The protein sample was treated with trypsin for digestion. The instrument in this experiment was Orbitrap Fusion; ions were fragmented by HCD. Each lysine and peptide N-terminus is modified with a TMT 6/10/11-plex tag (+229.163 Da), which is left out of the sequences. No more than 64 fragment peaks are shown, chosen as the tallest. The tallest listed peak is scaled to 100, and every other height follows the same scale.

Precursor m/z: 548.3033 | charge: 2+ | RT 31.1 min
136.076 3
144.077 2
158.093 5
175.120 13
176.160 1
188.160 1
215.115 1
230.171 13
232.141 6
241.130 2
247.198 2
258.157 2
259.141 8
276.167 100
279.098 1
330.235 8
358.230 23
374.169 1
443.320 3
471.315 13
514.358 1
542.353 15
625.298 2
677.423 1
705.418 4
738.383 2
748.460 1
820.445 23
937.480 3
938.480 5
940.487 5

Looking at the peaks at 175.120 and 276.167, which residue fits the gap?
The peaks are 101.047 apart, matching threonine (T) with residue mass 101.048.

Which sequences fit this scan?
#1 QIAYDTR - almost certain, 99%

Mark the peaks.
imm(Y)	136.076
y1-17	158.093
y1	175.120
intact tag	230.171
y2-18	258.157
y2-17	259.141
y2	276.167
internal YD	279.098
a1	330.235
b1	358.230
y3-17	374.169
a2	443.320
b2	471.315
a3	514.358
b3	542.353
y5	625.298
a4	677.423
b4	705.418
y6	738.383
b5	820.445

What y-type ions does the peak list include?
y1, y2, y5 and y6.